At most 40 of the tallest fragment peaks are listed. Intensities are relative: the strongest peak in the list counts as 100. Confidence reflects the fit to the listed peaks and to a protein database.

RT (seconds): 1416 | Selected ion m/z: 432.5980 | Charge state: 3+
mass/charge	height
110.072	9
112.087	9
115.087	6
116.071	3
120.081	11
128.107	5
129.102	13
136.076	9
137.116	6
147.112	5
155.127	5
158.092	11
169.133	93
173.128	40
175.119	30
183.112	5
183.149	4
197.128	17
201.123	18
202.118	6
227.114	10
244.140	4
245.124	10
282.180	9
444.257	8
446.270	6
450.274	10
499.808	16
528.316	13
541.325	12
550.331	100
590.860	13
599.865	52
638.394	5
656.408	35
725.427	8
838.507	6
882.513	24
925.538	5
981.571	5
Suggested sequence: PVTVSRPIAISR
Assignment confidence: 99%
Competing matches: none
Mods: none | Chemical formula: C57H102N18O16 | Monoisotopic mass: 1294.7721 Da | Cleavages seen: 7 of 11 | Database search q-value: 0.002 | Source protein: Zinc finger protein 512B (ZNF512B, Q96KM6) | Residues: 305-316
Peak assignments: 112.09 immonium R-NH3 | 158.09 y1-NH3 | 169.13 a2 | 173.13 int(VT-CO) | 175.12 y1 | 183.11 int(VT-H2O) | 197.13 b2 | 201.12 int(VT) | 244.14 y2-H2O | 245.12 y2-NH3 | 282.18 int(PIA) | 444.26 int(TVSR) | 446.27 y4 | 450.27 y8++ | 499.81 y9++ | 541.33 y10-H2O++ | 550.33 y10++ | 590.86 y11-H2O++ | 599.87 y11++ | 638.39 y6-H2O | 656.41 y6 | 882.51 y8-NH3

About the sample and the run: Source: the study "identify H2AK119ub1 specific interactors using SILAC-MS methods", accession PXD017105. The biological material was derived from Homo sapiens. The enzyme used for digestion was trypsin. Acquisition details: instrument Q Exactive, fragmentation HCD.